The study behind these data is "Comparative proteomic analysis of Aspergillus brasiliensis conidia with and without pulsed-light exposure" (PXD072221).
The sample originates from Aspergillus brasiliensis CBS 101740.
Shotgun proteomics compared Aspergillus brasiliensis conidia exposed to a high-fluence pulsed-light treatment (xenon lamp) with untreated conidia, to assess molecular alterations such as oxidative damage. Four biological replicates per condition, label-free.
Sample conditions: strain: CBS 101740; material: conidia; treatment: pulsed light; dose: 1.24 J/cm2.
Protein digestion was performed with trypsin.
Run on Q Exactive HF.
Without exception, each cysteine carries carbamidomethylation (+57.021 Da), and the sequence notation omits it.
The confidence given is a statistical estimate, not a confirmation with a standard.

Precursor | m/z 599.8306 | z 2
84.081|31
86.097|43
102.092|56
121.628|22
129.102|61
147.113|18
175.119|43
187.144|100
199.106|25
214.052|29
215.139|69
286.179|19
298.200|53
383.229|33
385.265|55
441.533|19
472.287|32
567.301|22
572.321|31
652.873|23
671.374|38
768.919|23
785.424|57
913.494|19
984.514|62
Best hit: TLAQNAGASPIR
Est. probability: 99%
Mods: none
Elemental formula: C50H87N17O17
Mass error: +0.1 ppm
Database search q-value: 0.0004
Protein match: T-complex protein 1 subunit gamma (ASPBRDRAFT_192115, A0A1L9UWE8)
Precursor neutral mass: 1197.647 Da
Ions assigned:
84.081|31 <?>
86.097|43 <immonium L/I>
102.092|56 <?>
121.628|22 <?>
129.102|61 <?>
147.113|18 <?>
175.119|43 <y1>
187.144|100 <a2>
199.106|25 <?>
214.052|29 <?>
215.139|69 <b2>
286.179|19 <b3>
298.200|53 <?>
383.229|33 <?>
385.265|55 <?>
441.533|19 <?>
472.287|32 <y4>
567.301|22 <?>
572.321|31 <?>
652.873|23 <?>
671.374|38 <y7>
768.919|23 <?>
785.424|57 <y8>
913.494|19 <y9>
984.514|62 <y10>